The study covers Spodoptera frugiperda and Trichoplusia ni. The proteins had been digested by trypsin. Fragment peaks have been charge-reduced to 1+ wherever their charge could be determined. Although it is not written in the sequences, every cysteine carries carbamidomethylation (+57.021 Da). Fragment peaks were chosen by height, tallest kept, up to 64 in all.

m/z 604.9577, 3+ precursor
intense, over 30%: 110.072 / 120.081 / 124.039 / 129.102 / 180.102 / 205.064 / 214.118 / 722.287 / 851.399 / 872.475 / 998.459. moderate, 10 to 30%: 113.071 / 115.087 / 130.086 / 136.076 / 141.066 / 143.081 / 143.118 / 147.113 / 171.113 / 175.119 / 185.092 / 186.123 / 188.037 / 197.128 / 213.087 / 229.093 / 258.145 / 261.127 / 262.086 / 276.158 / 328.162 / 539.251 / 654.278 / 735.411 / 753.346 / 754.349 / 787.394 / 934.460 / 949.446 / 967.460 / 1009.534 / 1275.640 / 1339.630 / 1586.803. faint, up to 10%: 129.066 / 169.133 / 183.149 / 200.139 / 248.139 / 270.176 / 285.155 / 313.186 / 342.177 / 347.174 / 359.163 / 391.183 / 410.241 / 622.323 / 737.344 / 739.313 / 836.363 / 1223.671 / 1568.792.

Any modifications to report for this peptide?
Yes, it bears oxidation on M2 and oxidation on M14.

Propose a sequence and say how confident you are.
GM[Oxidation]GLVNNIFNDEAM[Oxidation]KK
Conf.: confident

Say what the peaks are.
120.081 imm F | 129.102 y1-H2O | 130.086 y1-NH3 | 141.066 b2-CH4SO | 147.113 y1 | 205.064 b2 | 262.086 b3 | 410.241 b5-CH4SO | 622.323 y5 | 737.344 y6 | 787.394 y7-CH4SO | 851.399 y7 | 934.460 y8-CH4SO | 998.459 y8 | 1275.640 y11-CH4SO | 1339.630 y11